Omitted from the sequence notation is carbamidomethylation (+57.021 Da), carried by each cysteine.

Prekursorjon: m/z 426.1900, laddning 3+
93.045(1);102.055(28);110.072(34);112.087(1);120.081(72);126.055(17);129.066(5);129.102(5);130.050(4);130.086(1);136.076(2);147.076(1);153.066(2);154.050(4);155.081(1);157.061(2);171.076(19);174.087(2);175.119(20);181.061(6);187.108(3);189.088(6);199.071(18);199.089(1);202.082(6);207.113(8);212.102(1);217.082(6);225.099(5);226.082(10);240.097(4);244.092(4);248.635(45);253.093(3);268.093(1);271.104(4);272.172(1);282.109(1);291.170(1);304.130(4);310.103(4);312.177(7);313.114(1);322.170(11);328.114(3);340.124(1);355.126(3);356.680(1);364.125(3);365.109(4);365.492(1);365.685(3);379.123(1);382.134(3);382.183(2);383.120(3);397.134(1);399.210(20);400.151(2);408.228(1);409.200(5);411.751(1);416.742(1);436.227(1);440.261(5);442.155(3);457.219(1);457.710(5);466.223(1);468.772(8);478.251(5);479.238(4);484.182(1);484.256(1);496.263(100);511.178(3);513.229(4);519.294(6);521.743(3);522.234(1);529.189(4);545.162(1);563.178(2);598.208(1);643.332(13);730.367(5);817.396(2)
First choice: ESENSSFPSHR - very high, 99%
Modifications: none; Molecular formula: C52H77N17O21; Cleavages seen: 9 of 10; Protein: AT-rich interactive domain-containing protein 5B (ARID5B, Q14865); Protein's organism: Homo sapiens; Precursor neutral mass: 1275.548 Da; Residues the ladder does not order: E1-S2
Identified fragments: 102.06 -> a1, 110.07 -> imm H, 112.09 -> imm R-17, 120.08 -> imm F, 174.09 -> internal NS-28, 175.12 -> y1, 189.09 -> a2, 199.07 -> b2-18, 202.08 -> internal NS, 217.08 -> b2, 225.10 -> internal SH, 226.08 -> internal EN-18, 244.09 -> internal EN, 248.64 -> y4^2+, 312.18 -> y2, 322.17 -> y5^2+, 328.11 -> b3-18, 356.68 -> y6-18^2+, 365.69 -> y6^2+, 382.18 -> y3-17, 399.21 -> y3, 409.20 -> y7^2+, 442.16 -> b4-18, 457.22 -> y8-18^2+, 457.71 -> y8-17^2+, 466.22 -> y8^2+, 478.25 -> y4-18, 479.24 -> y4-17, 496.26 -> y4, 521.74 -> y9-18^2+, 522.23 -> y9-17^2+, 529.19 -> b5-18, 643.33 -> y5, 730.37 -> y6, 817.40 -> y7

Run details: Species sampled: Homo sapiens. Protease used: trypsin. Spectra were acquired by HCD fragmentation.